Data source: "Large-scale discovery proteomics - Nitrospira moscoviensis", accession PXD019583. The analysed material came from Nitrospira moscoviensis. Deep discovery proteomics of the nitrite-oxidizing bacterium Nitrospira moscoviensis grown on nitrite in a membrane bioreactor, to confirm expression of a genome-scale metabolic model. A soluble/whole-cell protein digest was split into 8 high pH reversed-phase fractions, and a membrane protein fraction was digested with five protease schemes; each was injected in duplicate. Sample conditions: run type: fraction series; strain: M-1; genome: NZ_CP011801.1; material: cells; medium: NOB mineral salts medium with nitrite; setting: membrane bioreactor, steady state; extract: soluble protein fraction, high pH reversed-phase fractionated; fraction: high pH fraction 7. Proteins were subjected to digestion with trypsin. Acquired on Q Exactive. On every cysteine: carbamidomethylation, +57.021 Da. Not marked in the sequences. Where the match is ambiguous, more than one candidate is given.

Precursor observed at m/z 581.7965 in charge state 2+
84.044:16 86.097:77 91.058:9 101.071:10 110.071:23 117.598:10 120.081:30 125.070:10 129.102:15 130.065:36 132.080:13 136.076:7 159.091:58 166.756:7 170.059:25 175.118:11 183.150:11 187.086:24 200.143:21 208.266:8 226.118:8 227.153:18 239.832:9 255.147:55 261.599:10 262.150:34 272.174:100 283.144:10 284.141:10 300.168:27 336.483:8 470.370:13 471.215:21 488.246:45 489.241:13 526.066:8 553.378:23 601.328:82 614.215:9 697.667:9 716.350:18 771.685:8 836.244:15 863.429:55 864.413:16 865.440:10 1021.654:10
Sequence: WLFDIPESR
Confidence in the match: 0.99
Modified residues: none | Chemical formula: C55H79N13O15 | From protein: 1-deoxy-D-xylulose 5-phosphate reductoisomerase (dxr, A0A0K2GA35) | Residues: 225-233 | Observed mass: 1161.578 Da
Peak assignments: 84.044 Imm-E-H2O | 86.097 Imm-L/I | 120.081 Imm-F | 159.091 Imm-W | 175.118 y1 | 262.150 y2 | 272.174 a2 | 300.168 b2 | 471.215 y4-NH3 | 488.246 y4 | 601.328 y5 | 716.350 y6 | 863.429 y7